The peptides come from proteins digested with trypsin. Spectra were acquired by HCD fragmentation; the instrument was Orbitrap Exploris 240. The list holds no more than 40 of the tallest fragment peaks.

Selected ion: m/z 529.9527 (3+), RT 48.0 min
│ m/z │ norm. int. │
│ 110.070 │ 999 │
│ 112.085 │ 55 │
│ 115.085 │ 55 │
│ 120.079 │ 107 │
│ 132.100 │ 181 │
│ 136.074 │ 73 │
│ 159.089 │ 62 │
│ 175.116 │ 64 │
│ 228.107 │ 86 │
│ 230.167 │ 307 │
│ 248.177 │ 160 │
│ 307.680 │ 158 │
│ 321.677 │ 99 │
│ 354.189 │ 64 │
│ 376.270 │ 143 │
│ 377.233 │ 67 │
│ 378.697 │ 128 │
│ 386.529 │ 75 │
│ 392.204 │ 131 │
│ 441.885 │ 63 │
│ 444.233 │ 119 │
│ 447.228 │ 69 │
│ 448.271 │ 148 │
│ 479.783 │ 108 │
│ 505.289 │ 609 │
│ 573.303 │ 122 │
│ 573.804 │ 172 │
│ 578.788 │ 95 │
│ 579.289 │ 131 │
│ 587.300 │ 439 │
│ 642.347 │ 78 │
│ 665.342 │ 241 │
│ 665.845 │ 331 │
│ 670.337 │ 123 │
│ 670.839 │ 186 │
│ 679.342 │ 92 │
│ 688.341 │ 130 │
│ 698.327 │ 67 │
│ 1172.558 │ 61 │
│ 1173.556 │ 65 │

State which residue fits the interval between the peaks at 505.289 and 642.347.
The interval measures 137.058 and matches histidine (H), residue mass 137.059.

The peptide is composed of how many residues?
12 residues.

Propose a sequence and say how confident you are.
[TMT6plex]-FAGHNFRNPSVL
Posterior probability: 99%

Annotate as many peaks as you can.
110.070: imm. H; 112.085: imm. R-NH3; 120.079: imm. F; 132.100: y1; 230.167: whole tag; 321.677: b4++; 377.233: b1; 378.697: b5++; 448.271: b2; 505.289: b3; 578.788: b8-NH3++; 579.289: b8-NH3++ isotope; 587.300: b8++; 642.347: b4; 670.337: b10-H2O++; 670.839: b10-H2O++ isotope; 679.342: b10++

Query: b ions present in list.
b1, b2, b3, b4, b5, b8 and b10.